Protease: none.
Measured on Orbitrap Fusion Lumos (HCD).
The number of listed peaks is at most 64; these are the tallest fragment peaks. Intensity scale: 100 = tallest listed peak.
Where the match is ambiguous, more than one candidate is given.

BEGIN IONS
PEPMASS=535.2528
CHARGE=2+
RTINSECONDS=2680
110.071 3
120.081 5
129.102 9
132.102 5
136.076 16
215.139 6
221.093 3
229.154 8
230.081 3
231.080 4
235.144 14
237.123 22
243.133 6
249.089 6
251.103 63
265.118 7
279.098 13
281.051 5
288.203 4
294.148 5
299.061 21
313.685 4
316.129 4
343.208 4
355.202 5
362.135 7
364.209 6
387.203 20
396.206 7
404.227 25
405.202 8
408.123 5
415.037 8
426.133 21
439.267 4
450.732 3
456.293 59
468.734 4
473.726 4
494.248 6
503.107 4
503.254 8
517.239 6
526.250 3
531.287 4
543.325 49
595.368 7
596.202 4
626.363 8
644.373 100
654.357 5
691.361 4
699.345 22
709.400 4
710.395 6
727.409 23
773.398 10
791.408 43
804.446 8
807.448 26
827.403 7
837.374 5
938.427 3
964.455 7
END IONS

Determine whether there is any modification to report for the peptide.
Yes, the peptide has oxidation on M3.

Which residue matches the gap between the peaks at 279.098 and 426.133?
The spacing comes out at 147.035. That corresponds to methionine (M) with oxidation, residue mass 147.035.

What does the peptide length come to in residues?
The peptide is 9 residues long.

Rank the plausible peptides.
1. DYM[Oxidation]TSPARL (99%)

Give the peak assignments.
132.102 is y1+ | 136.076 is immonium Y | 221.093 is int. M[Oxidation]T-CO | 231.080 is int. M[Oxidation]T-H2O | 249.089 is int. M[Oxidation]T | 251.103 is a2+ | 279.098 is b2+ | 288.203 is y2+ | 313.685 is y6-H2O++ | 362.135 is b3-CH4SO+ | 364.209 is y7-CH4SO++ | 387.203 is y7-H2O++ | 396.206 is y7++ | 408.123 is b3-H2O+ | 426.133 is b3+ | 439.267 is y4-NH3+ | 456.293 is y4+ | 468.734 is y8-H2O++ | 503.254 is parent-CH4SO++ | 526.250 is parent-H2O++ | 543.325 is y5+ | 596.202 is b5-H2O+ | 626.363 is y6-H2O+ | 644.373 is y6+ | 727.409 is y7-CH4SO+ | 773.398 is y7-H2O+ | 791.408 is y7+

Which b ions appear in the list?
b2 and b3.

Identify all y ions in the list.
y1, y2, y4, y5, y6 and y7.

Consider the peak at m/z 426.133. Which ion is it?
mz=426.133; ion=b3+; description=the first 3 residues (DYM), charge 1+